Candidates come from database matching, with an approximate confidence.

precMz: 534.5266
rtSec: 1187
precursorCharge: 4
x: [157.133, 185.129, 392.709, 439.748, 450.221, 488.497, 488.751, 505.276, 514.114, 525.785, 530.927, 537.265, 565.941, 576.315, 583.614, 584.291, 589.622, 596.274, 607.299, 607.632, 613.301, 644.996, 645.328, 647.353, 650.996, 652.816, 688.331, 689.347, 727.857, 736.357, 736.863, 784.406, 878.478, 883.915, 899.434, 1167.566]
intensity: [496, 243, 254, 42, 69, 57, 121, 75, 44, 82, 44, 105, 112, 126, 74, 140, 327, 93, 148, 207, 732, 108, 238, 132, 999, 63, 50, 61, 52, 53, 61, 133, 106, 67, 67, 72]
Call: AIIAASHDTDKIN[Deamidated]HAASTAAR - 98%
Mods: deamidation on N13
Molecular formula: C89H147N29O32
Calculated mass: 2134.0767 Da
Error: +0.3 ppm
Explained intensity: 71%
Taxon: Ferrimicrobium acidiphilum
Order not shown by the fragments: A1-I2, S6-H7, D8-I12, S17-R21
Assignments: 157.133 [a2], 185.129 [b2], 392.709 [y8^2], 450.221 [y9^2], 488.497 [y19^4], 488.751 [y19^4+i], 505.276 [y5], 565.941 [y16^3], 576.315 [y6], 589.622 [y17^3], 613.301 [y18^3], 647.353 [y7], 650.996 [y19^3], 727.857 [y14-NH3^2], 736.357 [y14^2], 736.863 [y14^2+i], 784.406 [y8], 883.915 [y17^2], 899.434 [y9]

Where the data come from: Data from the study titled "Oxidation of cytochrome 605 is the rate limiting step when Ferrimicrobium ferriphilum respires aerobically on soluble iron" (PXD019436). Sampled organism(s): Ferrimicrobium acidiphilum DSM 19497. Experimental condition: strain: DSM 19497; material: cells. Proteins were subjected to digestion with trypsin. Instrument and fragmentation method: Orbitrap Fusion, HCD.